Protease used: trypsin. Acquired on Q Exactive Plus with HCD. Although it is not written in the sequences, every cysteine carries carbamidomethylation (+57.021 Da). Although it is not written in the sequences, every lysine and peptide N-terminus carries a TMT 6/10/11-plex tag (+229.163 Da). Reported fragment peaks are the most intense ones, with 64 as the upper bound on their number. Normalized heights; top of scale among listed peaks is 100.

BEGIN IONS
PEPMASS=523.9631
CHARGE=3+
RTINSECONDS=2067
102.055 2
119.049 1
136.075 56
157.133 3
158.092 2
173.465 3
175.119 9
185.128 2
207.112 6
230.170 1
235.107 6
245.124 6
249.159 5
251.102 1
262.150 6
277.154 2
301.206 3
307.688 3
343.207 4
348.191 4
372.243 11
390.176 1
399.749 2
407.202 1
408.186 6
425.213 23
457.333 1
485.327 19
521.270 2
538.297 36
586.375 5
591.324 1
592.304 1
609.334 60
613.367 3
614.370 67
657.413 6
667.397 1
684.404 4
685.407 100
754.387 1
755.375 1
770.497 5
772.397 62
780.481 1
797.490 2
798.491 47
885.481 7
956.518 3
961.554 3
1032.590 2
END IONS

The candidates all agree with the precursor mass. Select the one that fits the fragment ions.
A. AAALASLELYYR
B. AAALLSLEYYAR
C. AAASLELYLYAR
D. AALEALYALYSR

Choice D (AALEALYALYSR). The counts of b and y ions that match are 3 for A, 3 for B, 3 for C and 16 for D.

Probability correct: 0.99
Peak assignments:
* 102.055 = imm(E)
* 136.075 = imm(Y)
* 157.133 = AL-CO internal
* 158.092 = y1-NH3+
* 175.119 = y1+
* 185.128 = AL internal
* 207.112 = YA-CO internal
* 230.170 = intact tag
* 235.107 = YA internal
* 245.124 = y2-NH3+
* 249.159 = LY-CO internal
* 251.102 = YS internal
* 262.150 = y2+
* 277.154 = LY internal
* 301.206 = b1+
* 348.191 = ALY internal
* 372.243 = b2+
* 407.202 = y3-H2O+
* 408.186 = y3-NH3+
* 425.213 = y3+
* 457.333 = a3+
* 485.327 = b3+
* 521.270 = y4-NH3+
* 538.297 = y4+
* 586.375 = a4+
* 591.324 = y5-H2O+
* 592.304 = y5-NH3+
* 609.334 = y5+
* 614.370 = b4+
* 657.413 = a5+
* 667.397 = b5-H2O+
* 685.407 = b5+
* 754.387 = y6-H2O+
* 755.375 = y6-NH3+
* 770.497 = a6+
* 772.397 = y6+
* 780.481 = b6-H2O+
* 798.491 = b6+
* 885.481 = y7+
* 956.518 = y8+
* 961.554 = b7+
* 1032.590 = b8+